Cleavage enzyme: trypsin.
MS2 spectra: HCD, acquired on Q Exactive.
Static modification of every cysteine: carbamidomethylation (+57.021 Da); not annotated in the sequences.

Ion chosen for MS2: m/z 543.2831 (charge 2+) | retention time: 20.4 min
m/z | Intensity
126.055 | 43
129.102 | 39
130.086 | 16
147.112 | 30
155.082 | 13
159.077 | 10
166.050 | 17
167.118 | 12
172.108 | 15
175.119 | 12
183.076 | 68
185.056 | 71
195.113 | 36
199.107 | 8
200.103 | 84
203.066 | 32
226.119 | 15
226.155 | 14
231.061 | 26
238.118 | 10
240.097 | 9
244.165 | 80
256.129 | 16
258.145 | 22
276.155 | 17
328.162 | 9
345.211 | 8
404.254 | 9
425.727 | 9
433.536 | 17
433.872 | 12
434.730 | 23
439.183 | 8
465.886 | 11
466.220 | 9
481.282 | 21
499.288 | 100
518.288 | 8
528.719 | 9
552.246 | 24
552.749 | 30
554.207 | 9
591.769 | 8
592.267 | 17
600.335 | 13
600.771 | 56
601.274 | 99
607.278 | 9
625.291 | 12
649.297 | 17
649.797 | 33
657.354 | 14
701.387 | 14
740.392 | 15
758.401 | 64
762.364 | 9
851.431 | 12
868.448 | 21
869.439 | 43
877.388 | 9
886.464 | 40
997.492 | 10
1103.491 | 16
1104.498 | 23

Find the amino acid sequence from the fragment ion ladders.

Precursor (2+) at m/z 543.2831: neutral mass 1084.552 Da.

y series (read from the C-terminus; start 19.018, water plus a proton):
y1 147.112: +128.094 = K
y2 244.165: +97.053 = P
y3 345.211: +101.046 = T
y5 499.288: +154.077 = a mass that would fit G + P
y6 600.335: +101.047 = T
y7 701.387: +101.052 = T
y8 758.401: +57.014 = G
y9 886.464: +128.063 = Q
From the last y ion up to MH+: 199.09 = a mass that would fit A + Q

We read the b series from the N-terminus, starting from a proton (1.007):
b2 200.103: +199.096 = a mass that would fit A + Q
b3 328.162: +128.059 = Q

Reading, N- to C-terminus: <199.096>QGTT<154.077>TPK (unresolved stretches are given as masses).

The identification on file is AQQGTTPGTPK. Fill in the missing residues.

199.096 = AQ (calculated 199.096)
154.077 = PG (calculated 154.074)
The whole peptide comes to 1084.551 Da, against 1084.552 measured.

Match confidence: 99%
What each peak is: y(1) +K 147.112 | y(2) +P 244.165 | y(3) +T 345.211 | y(5) +PG 499.288 | y(6) +T 600.335 | y(7) +T 701.387 | y(8) +G 758.401 | y(9) +Q 886.464 | b(2) +AQ 200.103 | b(3) +Q 328.162 | y(1)-18 129.102 | y(1)-17 130.086 | y(2)-18 226.155 | y(5)-18 481.282 | y(8)-18 740.392 | y(9)-18 868.448 | y(9)-17 869.439 | y(9)-18^2 434.730 | y(10)-17 997.492 | b(2)-17 183.076 | a(2) 172.108 | internal-PG 155.082 | internal-GT 159.077 | internal-TP 199.107 | internal-TPG-18 238.118 | internal-TPG 256.129